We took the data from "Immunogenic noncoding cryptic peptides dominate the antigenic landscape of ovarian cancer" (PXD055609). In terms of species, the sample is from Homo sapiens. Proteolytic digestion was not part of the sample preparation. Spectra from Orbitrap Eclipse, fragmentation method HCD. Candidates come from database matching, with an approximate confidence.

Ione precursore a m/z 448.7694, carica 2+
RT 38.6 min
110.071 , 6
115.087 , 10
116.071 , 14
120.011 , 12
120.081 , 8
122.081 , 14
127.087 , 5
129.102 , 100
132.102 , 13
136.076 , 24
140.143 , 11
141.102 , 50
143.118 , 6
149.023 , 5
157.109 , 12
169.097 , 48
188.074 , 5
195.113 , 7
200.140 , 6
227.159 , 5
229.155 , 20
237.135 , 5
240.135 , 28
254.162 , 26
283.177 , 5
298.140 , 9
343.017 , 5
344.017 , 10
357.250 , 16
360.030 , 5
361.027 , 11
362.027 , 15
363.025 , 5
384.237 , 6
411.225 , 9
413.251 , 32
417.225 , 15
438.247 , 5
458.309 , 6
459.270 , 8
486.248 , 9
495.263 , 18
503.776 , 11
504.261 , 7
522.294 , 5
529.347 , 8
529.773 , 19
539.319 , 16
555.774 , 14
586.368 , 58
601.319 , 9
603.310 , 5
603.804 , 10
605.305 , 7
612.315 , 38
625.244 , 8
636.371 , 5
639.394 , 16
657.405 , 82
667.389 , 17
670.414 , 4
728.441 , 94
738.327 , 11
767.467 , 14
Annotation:
y1 +L	132.102
y4 +GRL	458.309
y5 +A	529.347
y6 +G	586.368
y7 +A	657.405
y8 +A	728.441
y9++ +P	413.251
b2 +AP	169.097
b3 +A	240.135
a2	141.102
Proposed peptide: APAAGAGRLL 75%; APAAGAVRAL 15%
The fragments do not clearly separate these candidates.
Observed mass: 895.524 Da